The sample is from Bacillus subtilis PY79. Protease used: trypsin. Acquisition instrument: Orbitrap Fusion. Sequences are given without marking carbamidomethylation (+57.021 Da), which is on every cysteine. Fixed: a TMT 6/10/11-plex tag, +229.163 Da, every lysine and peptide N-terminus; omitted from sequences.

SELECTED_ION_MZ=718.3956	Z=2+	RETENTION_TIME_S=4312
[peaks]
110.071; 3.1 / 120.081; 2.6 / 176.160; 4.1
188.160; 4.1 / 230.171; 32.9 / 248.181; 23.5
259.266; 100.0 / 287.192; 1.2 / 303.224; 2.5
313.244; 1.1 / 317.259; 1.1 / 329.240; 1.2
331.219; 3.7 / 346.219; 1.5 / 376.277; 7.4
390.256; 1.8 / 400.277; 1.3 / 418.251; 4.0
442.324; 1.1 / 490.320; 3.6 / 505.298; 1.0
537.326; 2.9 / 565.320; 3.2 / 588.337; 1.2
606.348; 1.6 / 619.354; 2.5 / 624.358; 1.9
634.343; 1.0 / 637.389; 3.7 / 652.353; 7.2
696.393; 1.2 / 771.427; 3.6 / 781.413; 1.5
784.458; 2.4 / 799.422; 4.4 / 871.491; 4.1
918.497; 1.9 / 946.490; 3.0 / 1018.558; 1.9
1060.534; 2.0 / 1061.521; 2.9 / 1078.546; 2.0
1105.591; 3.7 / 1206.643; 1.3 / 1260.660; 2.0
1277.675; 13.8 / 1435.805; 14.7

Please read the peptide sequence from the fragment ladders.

The precursor m/z of 718.3956 at charge 2+ translates to a neutral mass of 1434.777 Da.

Stepping through the y ions from the C-terminus, beginning from water plus a proton (19.018):
y1 376.277: +357.259 = K(+229.16)
y2 490.320: +114.043 = N
y3 637.389: +147.069 = F
y4 784.458: +147.069 = F
y5 871.491: +87.033 = S
y6 1018.558: +147.067 = F
y7 1105.591: +87.033 = S
Step from the last y ion to MH+: 330.19 = T with the terminal +229.16

The b series is read from the N-terminus and starts from a proton (1.007):
b1 331.219: +330.212 = T with the terminal +229.16
b2 418.251: +87.032 = S
b3 565.320: +147.069 = F
b4 652.353: +87.033 = S
b5 799.422: +147.069 = F
b6 946.490: +147.068 = F
b7 1060.534: +114.044 = N
Subtract the last b ion from the whole peptide (MH+, less water): 357.24 = K(+229.16)

TSFSFFNK matches; calculated mass 1434.791 Da.

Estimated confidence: strong, 90%
Assignments: {"376.277": "y(1)", "490.320": "y(2)", "637.389": "y(3)", "784.458": "y(4)", "871.491": "y(5)", "1018.558": "y(6)", "1105.591": "y(7)", "331.219": "b(1)", "418.251": "b(2)", "565.320": "b(3)", "652.353": "b(4)", "799.422": "b(5)", "946.490": "b(6)", "1060.534": "b(7)", "634.343": "b(4)-H2O", "781.413": "b(5)-H2O", "303.224": "a(1)", "390.256": "a(2)", "537.326": "a(3)", "624.358": "a(4)", "771.427": "a(5)", "918.497": "a(6)", "1435.805": "p", "120.081": "imm. F", "230.171": "cleaved tag"}